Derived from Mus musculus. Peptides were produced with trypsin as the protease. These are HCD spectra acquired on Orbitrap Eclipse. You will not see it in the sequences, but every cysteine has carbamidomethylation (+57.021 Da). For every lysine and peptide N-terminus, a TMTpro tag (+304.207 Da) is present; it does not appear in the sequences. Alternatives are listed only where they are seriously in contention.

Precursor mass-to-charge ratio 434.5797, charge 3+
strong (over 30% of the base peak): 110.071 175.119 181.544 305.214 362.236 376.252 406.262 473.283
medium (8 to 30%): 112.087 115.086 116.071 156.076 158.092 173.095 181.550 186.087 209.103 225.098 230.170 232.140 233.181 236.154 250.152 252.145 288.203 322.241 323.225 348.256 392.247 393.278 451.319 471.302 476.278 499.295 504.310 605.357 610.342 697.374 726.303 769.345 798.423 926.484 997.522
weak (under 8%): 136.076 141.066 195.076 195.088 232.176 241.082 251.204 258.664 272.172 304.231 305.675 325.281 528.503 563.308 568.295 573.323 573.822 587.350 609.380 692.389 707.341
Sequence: AQTSHANLR - almost certain
Mods: only the fixed ones | Elemental formula: C48[13C]7H93N17[15N]2O17 | Calculated monoisotopic mass: 1300.7172 Da | Error: +0.0 ppm | Bond coverage: 7 of 8 | Precursor neutral mass: 1300.717 Da | Residues the ladder does not order: A6-N7
Annotation:
m/z 175.119: y1
m/z 288.203: y2
m/z 473.283: y4
m/z 610.342: y5
m/z 305.675: y5^2
m/z 697.374: y6
m/z 798.423: y7
m/z 926.484: y8
m/z 376.252: b1
m/z 504.310: b2
m/z 605.357: b3
m/z 692.389: b4
m/z 158.092: y1-NH3
m/z 587.350: b3-H2O
m/z 348.256: a1
m/z 110.071: immonium H
m/z 112.087: immonium R-NH3
m/z 305.214: whole tag